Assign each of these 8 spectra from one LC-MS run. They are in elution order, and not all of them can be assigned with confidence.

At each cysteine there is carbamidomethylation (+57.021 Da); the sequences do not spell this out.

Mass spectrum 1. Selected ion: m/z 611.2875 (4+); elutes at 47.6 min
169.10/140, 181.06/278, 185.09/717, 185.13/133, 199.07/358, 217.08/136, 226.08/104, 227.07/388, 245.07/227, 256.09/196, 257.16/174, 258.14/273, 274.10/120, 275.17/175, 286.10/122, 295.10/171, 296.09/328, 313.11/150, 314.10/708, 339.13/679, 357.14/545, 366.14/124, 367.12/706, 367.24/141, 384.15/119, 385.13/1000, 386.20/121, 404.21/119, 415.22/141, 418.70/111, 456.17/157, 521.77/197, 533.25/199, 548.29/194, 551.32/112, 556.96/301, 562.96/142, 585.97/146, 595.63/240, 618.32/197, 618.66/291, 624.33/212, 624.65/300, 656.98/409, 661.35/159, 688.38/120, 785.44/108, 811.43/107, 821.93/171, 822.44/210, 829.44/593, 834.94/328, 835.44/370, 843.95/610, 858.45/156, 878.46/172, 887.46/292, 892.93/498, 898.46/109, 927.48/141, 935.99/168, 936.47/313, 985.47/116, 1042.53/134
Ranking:
  ENSAAPSPIRPHSTS[Phospho]PAKEEQK at M+1: 0.45
  EN[Deamidated]SAAPSPIRPHS[Phospho]TSPAKEEQK: 0.30
  ENSAAPSPIRPHS[Phospho]TSPAKEEQK at M+1: 0.05
  ENSAAPSPIRPHST[Phospho]SPAKEEQK at M+1: 0.05
Protein's organism: Rattus norvegicus
Peak assignments under the best match:
169.10 int(AP)
185.09 int(PS)
226.08 b2-H2O+
227.07 b2-NH3+
257.16 y2-H2O+
258.14 y2-NH3+
275.17 y2+
313.11 b3-H2O+
314.10 b3-NH3+
367.24 int(PIR)
384.15 b4-H2O+
385.13 b4-NH3+
386.20 y3-H2O+
404.21 y3+
415.22 y7++
456.17 b5-NH3+
533.25 y4+
595.63 y15+++
656.98 y17+++
661.35 y5+
688.38 int(PIRPHS)
811.43 y7-H2O+
829.44 y7+
843.95 y15-H3PO4++
887.46 y16-H3PO4++
892.93 y15++
898.46 y8-H3PO4+
935.99 y17-H3PO4++

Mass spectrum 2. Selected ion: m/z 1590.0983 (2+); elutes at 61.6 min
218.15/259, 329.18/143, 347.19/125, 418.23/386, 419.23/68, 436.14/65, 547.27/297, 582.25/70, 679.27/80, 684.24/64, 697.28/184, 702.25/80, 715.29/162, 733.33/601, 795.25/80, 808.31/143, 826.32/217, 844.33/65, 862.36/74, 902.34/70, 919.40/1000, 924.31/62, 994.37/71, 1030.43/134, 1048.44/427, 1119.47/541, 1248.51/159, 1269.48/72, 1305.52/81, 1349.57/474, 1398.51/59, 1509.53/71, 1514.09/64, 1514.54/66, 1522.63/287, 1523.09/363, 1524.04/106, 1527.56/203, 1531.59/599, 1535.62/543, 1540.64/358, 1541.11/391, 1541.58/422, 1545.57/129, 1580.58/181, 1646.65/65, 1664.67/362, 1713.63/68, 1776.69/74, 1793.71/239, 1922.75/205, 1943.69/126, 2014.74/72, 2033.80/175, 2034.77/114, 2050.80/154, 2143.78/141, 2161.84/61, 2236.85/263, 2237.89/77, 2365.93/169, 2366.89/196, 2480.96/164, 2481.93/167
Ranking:
  EGSS[Phospho]EKDEGEQEEEGETEAEGEGEEAEAK at M+1: 0.55
  EGS[Phospho]SEKDEGEQEEEGETEAEGEGEEAEAK at M+1: 0.40
These differ only in where the modification sits.
Protein's organism: Rattus norvegicus
Peak assignments under the best match:
218.15 y2+
329.18 y3-H2O+
347.19 y3+
418.23 y4+
547.27 y5+
715.29 b7-H3PO4+
733.33 y7+
795.25 b7-H2O+
844.33 b8-H3PO4+
862.36 y8+
919.40 y9+
924.31 b8-H2O+
1030.43 y10-H2O+
1048.44 y10+
1119.47 y11+
1248.51 y12+
1349.57 y13+
1535.62 y15+
1545.57 b14-H3PO4+
1580.58 precursor-H2O++
1646.65 y16-H2O+
1664.67 y16+
1776.69 y17-NH3+
1793.71 y17+
1922.75 y18+
2033.80 y19-NH3+
2050.80 y19+
2236.85 y21+
2365.93 y22+
2480.96 y23+

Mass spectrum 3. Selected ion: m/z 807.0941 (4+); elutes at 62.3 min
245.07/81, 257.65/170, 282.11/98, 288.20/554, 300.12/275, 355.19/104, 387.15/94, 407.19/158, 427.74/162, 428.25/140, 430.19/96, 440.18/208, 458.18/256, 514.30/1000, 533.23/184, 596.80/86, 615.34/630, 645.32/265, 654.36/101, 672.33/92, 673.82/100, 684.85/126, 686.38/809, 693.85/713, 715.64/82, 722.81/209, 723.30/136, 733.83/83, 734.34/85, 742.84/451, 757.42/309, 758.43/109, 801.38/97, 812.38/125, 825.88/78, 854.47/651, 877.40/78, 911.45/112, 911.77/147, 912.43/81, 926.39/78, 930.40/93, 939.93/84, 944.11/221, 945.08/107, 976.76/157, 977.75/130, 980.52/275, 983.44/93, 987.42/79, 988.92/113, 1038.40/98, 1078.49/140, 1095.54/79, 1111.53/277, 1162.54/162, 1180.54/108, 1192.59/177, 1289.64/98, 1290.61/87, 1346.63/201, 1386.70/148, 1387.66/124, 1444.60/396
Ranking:
  AQPSDSAPEKGNKS[Phospho]PS[Phospho]PPPDGS[Phospho]PAATPEIR: 0.30
  AQPSDS[Phospho]APEKGNKSPS[Phospho]PPPDGS[Phospho]PAATPEIR: 0.15
  AQPS[Phospho]DSAPEKGNKSPS[Phospho]PPPDGS[Phospho]PAATPEIR: 0.15
  AQPSDS[Phospho]APEKGNKS[Phospho]PSPPPDGS[Phospho]PAATPEIR: 0.15
  none of these: 0.25
These differ only in where the modification sits.
Peak assignments under the best match:
257.65 y4++
282.11 int(PSD-H2O)
288.20 y2+
300.12 int(PSD)
355.19 int(PEK)
387.15 int(PSDS)
407.19 int(PPPD)
427.74 y8++
458.18 int(PSDSA)
514.30 y4+
596.80 y12-H3PO4++
615.34 y5+
645.32 y13-H3PO4++
654.36 int(PEKGNK)
686.38 y6+
693.85 y14-H3PO4++
733.83 y14-H2O++
734.34 y14-H2O++ isotope
742.84 y14++
757.42 y7+
825.88 y16-H3PO4++
854.47 y8+
980.52 y10-H3PO4+
1078.49 y10+
1095.54 y11-H3PO4+
1192.59 y12-H3PO4+
1289.64 y13-H3PO4+
1386.70 y14-H3PO4+

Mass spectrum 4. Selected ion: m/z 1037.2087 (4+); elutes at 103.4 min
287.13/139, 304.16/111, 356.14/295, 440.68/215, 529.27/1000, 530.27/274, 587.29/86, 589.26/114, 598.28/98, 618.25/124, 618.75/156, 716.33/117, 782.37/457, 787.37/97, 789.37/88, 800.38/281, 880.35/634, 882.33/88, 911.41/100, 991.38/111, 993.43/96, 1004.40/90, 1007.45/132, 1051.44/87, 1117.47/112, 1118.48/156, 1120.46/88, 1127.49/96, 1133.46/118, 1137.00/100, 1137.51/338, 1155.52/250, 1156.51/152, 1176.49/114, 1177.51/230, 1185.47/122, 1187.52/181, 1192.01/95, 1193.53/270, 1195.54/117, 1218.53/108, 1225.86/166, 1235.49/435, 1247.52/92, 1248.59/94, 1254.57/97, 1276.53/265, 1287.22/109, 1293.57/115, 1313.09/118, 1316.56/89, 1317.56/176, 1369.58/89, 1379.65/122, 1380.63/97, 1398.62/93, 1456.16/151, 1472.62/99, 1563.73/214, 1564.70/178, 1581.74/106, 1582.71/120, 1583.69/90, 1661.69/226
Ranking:
  ASQPSPPAHEAGYSTLAQ[Deamidated]SYTSDHPSELPEEPSS[Phospho]PQER: 0.70
  ASQPSPPAHEAGYSTLAQSYTSDHPSELPEEPSS[Phospho]PQER at M+1: 0.15
The 1 Da shift has two readings: isotope or deamidation.
Protein's organism: Rattus norvegicus
Peak assignments under the best match:
287.13 b3+
304.16 y2+
356.14 int(PEE)
440.68 y7++
529.27 y4+
587.29 int(PSPPAH)
598.28 y5-H3PO4+
618.25 y10++
618.75 y10++ isotope
782.37 y7-H3PO4+
789.37 b16-NH3++
880.35 y7+
911.41 y8-H3PO4+
991.38 y8-H2O+
1051.44 y18++
1127.49 y20-H3PO4++
1137.51 y10-H3PO4+
1176.49 y20++
1192.01 y21-H3PO4++
1225.86 y33+++
1235.49 y10+
1276.53 y22++
1287.22 y35+++
1293.57 b13+
1379.65 y12-H3PO4+
1380.63 b14+
1456.16 b28++
1563.73 y14-H3PO4+
1661.69 y14+

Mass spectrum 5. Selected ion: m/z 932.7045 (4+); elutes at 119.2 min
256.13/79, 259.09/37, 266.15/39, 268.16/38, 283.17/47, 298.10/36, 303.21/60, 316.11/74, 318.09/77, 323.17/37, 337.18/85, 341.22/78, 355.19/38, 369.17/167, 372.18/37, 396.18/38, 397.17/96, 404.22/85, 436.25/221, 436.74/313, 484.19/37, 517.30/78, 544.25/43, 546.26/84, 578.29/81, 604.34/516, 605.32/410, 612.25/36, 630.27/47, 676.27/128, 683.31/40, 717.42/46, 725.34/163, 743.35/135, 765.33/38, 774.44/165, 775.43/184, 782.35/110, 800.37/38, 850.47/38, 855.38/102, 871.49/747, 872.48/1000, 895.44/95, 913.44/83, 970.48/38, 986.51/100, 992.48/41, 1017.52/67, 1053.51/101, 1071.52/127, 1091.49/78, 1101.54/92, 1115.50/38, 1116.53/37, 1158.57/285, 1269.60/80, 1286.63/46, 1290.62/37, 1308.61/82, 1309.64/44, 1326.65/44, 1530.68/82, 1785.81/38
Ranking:
  EEGVSQLGLGTPSAPESPGKPVS[Phospho]GVQGN[Deamidated]DPGISLTQR at M+1: 0.90
Modified residues: phosphorylation on S23 and deamidation on N28
Theoretical neutral mass: 3725.7785 Da
Protein's organism: Rattus norvegicus
Residues the ladder does not order: V4-Q6, P12-A14, P15-V25, T35-R37
Peak assignments:
256.13 int(GTP)
259.09 b2+
268.16 int(PGI)
283.17 int(PGK)
298.10 b3-H2O+
316.11 b3+
341.22 int(LGLG)
355.19 int(PGIS)
372.18 int(GVSQ)
397.17 b4-H2O+
404.22 y3+
436.25 y8++
484.19 b5-H2O+
517.30 y4+
604.34 y5+
612.25 b6-H2O+
630.27 b6+
717.42 y6+
725.34 b7-H2O+
743.35 b7+
774.44 y7+
782.35 b8-H2O+
800.37 b8+
871.49 y8+
895.44 b9-H2O+
913.44 b9+
970.48 b10+
986.51 y9+
1053.51 b11-H2O+
1071.52 b11+
1101.54 y10+
1158.57 y11+
1269.60 y12-NH3+
1286.63 y12+
1308.61 b14-H2O+
1309.64 b14-NH3+
1326.65 b14+

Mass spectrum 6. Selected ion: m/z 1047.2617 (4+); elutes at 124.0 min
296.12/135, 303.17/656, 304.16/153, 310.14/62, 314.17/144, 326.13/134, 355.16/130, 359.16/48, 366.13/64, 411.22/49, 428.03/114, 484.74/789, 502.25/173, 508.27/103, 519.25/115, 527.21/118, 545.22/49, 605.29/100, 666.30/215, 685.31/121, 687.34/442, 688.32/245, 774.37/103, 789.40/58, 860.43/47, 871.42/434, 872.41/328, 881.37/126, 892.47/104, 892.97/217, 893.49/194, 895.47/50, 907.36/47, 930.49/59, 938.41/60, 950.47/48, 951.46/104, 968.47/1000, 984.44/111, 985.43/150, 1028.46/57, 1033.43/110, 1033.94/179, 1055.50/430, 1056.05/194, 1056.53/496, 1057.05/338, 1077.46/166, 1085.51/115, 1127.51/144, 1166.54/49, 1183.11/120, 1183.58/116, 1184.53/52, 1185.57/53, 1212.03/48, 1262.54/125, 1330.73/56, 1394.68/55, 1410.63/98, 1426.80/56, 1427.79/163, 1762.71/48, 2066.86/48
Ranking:
  LEAPPPPNLGSGLGTKPLPPYPTEPSS[Phospho]PEQSPPSPATDQR at M+2: 0.25
  LEAPPPPN[Deamidated]LGS[Phospho]GLGTKPLPPYPTEPSSPEQSPPSPATDQR at M+1: 0.15
  LEAPPPPNLGSGLGTKPLPPY[Phospho]PTEPSSPEQSPPSPATDQR at M+2: 0.10
  LEAPPPPNLGSGLGTKPLPPYPTEPS[Phospho]SPEQSPPSPATDQR at M+2: 0.10
  none of these: 0.40
Peak assignments under the best match:
303.17 y2+
314.17 b3+
355.16 int(PEQ)
411.22 b4+
484.74 y9++
508.27 b5+
519.25 y4+
685.31 int(PPYPTE)
687.34 y6+
774.37 y7+
871.42 y8+
968.47 y9+
1055.50 y10+
1056.53 b11-NH3+
1166.54 y11-NH3+

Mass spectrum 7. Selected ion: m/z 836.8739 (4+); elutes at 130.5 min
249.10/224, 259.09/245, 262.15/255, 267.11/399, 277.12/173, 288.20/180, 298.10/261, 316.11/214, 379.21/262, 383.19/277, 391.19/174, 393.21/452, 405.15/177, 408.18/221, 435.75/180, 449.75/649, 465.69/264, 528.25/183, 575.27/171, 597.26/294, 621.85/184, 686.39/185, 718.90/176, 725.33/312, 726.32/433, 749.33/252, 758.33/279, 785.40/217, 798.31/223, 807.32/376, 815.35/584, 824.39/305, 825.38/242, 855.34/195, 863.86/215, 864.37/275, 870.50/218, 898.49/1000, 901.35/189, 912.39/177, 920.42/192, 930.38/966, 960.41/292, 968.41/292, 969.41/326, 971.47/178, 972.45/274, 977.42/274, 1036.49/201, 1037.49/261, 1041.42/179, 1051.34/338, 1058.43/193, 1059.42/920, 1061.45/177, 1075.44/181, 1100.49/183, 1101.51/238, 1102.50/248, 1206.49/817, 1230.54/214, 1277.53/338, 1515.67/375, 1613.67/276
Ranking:
  EHSS[Phospho]PSNSGTQHVQGIINLAFEDGTEHESR at M+1: 0.40
  EHSSPS[Phospho]NSGTQHVQGIINLAFEDGTEHESR at M+1: 0.15
  EHS[Phospho]SPSNSGTQHVQGIINLAFEDGTEHESR at M+1: 0.15
  EHSSPSNS[Phospho]GTQHVQGIINLAFEDGTEHESR at M+1: 0.10
  none of these: 0.20
These differ only in where the modification sits.
Peak assignments under the best match:
249.10 b2-H2O+
262.15 y2+
267.11 b2+
277.12 int(FE)
391.19 y3+
408.18 y7++
465.69 y8++
528.25 y4+
758.33 y6+
798.31 b15-H2O++
807.32 b15++
815.35 y7+
855.34 b16-NH3++
863.86 b16++
930.38 y8+
968.41 b18-H2O++
977.42 b18++
1041.42 y9-H2O+
1059.42 y9+
1206.49 y10+
1277.53 y11+

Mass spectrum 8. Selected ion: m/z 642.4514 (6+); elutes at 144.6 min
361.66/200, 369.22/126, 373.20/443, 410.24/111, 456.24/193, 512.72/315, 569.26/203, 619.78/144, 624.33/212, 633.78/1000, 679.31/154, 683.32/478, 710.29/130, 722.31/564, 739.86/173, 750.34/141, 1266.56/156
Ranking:
  RPYPHDEELEVLMAAEAQAEPKDGS[Phospho]PDAPAT[Phospho]PEK at M+1: 0.55
  none of these: 0.45
Peak assignments:
361.66 y6++
373.20 y3+
456.24 y4-H3PO4+
512.72 b8++
569.26 b9++
624.33 y6-H3PO4+
633.78 b10++
683.32 b11++
722.31 y6+
739.86 b12++
1266.56 b10+

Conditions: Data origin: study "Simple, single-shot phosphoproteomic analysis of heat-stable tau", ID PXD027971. Species listed for the study: Macaca mulatta and Rattus norvegicus. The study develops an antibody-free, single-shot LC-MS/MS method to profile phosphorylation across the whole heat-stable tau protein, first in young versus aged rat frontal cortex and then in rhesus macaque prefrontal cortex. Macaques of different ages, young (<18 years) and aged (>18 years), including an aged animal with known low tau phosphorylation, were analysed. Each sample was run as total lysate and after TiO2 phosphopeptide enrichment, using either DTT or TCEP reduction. Heat-stable (boiled, high salt, beta-mercaptoethanol) brain lysate; DTT or TCEP reduction, iodoacetamide alkylation, trypsin digestion, C18 desalting; total or TiO2-enriched phosphopeptides; nanoAcquity C18 140 min gradient, Q Exactive Plus, top-20 DDA HCD. Proteins were digested with trypsin.